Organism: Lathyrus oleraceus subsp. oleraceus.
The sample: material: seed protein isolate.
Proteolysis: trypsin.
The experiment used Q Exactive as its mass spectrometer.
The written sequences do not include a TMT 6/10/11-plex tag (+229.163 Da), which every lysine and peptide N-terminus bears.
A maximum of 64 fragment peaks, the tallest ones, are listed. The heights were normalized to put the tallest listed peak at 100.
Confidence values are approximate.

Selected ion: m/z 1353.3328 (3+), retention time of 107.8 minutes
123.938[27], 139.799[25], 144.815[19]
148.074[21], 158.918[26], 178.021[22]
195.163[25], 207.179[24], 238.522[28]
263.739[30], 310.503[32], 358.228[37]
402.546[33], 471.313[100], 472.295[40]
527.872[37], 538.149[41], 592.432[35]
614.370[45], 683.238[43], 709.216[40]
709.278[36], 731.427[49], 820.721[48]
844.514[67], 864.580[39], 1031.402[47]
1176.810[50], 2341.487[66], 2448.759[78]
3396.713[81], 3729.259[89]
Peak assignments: b1 +Q 358.228, b2 +L 471.313, b4 +PY 731.427, b5 +L 844.514
Possible identities: {"QLPYLVGNIVEILEMNPEDEAEEDGANIDLDSQR": "uncertain, 60%"}
Precursor neutral mass: 4056.977 Da